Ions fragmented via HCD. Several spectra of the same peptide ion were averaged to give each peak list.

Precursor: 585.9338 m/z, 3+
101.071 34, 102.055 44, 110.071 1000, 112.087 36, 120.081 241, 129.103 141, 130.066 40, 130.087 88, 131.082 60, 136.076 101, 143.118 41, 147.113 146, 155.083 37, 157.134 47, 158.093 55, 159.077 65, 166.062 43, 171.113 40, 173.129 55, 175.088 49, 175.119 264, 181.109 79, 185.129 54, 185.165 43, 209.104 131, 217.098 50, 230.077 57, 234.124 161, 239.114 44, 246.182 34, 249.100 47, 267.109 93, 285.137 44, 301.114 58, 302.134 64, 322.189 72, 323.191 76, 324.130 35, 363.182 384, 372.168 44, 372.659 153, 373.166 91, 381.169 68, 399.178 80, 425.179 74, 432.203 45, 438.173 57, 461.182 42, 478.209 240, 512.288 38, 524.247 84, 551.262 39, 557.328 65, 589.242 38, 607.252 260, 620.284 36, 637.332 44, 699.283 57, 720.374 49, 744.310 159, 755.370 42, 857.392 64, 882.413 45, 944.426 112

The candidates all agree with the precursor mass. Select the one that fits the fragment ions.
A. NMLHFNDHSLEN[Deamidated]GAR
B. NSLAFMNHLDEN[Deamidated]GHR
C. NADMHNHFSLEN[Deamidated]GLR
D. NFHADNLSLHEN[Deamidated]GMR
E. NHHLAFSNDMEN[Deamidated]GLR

D
Count of matched b and y ions: 1 for A, 1 for B, 2 for C, 10 for D and 2 for E.

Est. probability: 0.99
Peaks accounted for:
| m/z | ion |
|---|---|
| 175.119 | y(1) |
| 363.182 | y(3) |
| 478.209 | y(4) |
| 607.252 | y(5) |
| 744.310 | y(6) |
| 372.659 | y(6) 2+ |
| 857.392 | y(7) |
| 944.426 | y(8) |
| 399.178 | b(3) |
| 699.283 | b(6) |
| 158.093 | y(1)-NH3 |
| 461.182 | y(4)-NH3 |
| 589.242 | y(5)-H2O |
| 381.169 | b(3)-H2O |
| 234.124 | a(2) |
| 181.109 | int(HA-CO) |
| 209.104 | int(HA) |
| 230.077 | int(DN) |
| 239.114 | int(HE-CO) |
| 249.100 | int(HE-H2O) |
| 267.109 | int(HE) |
| 285.137 | int(FH) |
| 301.114 | int(ADN) |
| 324.130 | int(HAD) |
| 438.173 | int(HADN) |
| 102.055 | Imm-E |
| 110.071 | Imm-H |
| 112.087 | Imm-R-NH3 |
| 120.081 | Imm-F |
| 373.166 | y(6) 2+ 13C |